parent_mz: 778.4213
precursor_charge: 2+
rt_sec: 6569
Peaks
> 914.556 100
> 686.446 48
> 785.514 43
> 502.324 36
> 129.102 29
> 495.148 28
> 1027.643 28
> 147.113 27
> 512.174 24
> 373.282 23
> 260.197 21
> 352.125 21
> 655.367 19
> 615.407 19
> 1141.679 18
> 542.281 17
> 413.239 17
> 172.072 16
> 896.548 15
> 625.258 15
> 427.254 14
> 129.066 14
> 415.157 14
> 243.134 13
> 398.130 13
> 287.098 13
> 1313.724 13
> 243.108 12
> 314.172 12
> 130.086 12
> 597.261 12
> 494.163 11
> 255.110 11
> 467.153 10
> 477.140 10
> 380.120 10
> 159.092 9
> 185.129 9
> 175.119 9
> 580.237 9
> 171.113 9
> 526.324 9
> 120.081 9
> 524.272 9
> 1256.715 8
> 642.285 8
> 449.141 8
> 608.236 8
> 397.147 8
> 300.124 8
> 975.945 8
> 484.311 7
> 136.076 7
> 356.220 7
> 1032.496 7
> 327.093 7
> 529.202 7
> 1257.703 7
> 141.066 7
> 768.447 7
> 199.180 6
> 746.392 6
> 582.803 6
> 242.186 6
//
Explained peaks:
- 147.11: y1 +K
- 260.20: y2 +L
- 373.28: y3 +L
- 502.32: y4 +E
- 615.41: y5 +I
- 686.45: y6 +A
- 785.51: y7 +V
- 914.56: y8 +E
- 1027.64: y9 +I
- 1141.68: y10 +N
- 1256.72: y11 +D
- 1313.72: y12 +G
- 129.07: b2 +AG
- 243.11: b3 +N
- 415.16: b5 +GD
- 529.20: b6 +N
- 642.29: b7 +I
- 129.10: y1-H2O
- 130.09: y1-NH3
- 242.19: y2-H2O
- 484.31: y4-H2O
- 896.55: y8-H2O
- 397.15: b5-H2O
- 398.13: b5-NH3
- 512.17: b6-NH3
- 625.26: b7-NH3
- 171.11: internal VA
- 172.07: internal GN
- 185.13: internal AI
- 243.13: internal IE
- 287.10: internal NGD
- 314.17: internal AIE
- 356.22: internal IEL
- 413.24: internal IEVA
- 427.25: internal AIEL
Peptide: AGNGDNIEVAIELLK
Certainty: 99%
Close rivals: nothing close
Formula: C67H114N18O24
Precursor mass error: +1.7 ppm
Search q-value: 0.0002
Source protein: Apolipophorin (GEV33_014302, A0A8J6LD42)
Species: Tenebrio molitor

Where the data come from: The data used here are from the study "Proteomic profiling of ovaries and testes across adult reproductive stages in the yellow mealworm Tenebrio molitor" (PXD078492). The sample material stems from Tenebrio molitor. Gonad proteins digested to peptides; EASY-nLC 1200 with C18 trap and 15 cm analytical column, 120-min gradient, Q Exactive HF, data-dependent acquisition. Recorded for this sample: material: ovary; time: 1 days post-eclosion. Protease used: trypsin. These are HCD spectra acquired on Q Exactive HF.